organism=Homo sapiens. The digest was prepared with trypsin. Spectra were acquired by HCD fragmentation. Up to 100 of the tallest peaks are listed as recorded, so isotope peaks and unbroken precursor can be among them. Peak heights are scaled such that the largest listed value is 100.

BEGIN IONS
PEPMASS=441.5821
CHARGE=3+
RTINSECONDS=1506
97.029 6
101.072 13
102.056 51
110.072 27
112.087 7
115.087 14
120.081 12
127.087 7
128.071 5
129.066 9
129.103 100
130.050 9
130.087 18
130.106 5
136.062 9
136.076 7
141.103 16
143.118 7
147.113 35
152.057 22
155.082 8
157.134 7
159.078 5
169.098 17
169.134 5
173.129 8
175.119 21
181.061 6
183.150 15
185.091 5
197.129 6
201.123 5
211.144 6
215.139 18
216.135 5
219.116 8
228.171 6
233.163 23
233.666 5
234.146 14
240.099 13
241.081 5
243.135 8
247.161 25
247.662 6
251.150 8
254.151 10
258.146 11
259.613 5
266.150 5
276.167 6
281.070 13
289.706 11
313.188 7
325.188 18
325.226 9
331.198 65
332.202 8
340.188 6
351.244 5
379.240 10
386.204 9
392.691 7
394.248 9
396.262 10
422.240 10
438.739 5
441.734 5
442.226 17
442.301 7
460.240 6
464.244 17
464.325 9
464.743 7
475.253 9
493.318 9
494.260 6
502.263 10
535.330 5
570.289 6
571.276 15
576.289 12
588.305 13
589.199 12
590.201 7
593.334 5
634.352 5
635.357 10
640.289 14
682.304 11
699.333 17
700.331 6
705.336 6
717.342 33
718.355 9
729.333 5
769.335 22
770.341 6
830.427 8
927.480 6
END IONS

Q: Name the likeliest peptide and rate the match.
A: VKPAPIEQEPSK, very high, 99%

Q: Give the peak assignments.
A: 101.072 -> Q immonium | 102.056 -> E immonium | 129.103 -> y1-H2O | 130.087 -> y1-NH3 | 130.106 -> y1-H2O+i | 147.113 -> y1 | 211.144 -> b2-NH3 | 216.135 -> y2-H2O | 228.171 -> b2 | 234.146 -> y2 | 247.161 -> b5²⁺ | 247.662 -> b5²⁺+i | 266.150 -> PAP internal | 313.188 -> y3-H2O | 325.226 -> b3 | 331.198 -> y3 | 332.202 -> y3+i | 340.188 -> PIE internal | 394.248 -> KPAP internal | 396.262 -> b4 | 460.240 -> y4 | 464.244 -> y8²⁺ | 464.743 -> y8²⁺+i | 493.318 -> b5 | 570.289 -> y5-H2O | 571.276 -> y5-NH3 | 588.305 -> y5 | 699.333 -> y6-H2O | 700.331 -> y6-H2O+i | 717.342 -> y6 | 830.427 -> y7 | 927.480 -> y8

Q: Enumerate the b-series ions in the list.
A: b2, b3, b4 and b5.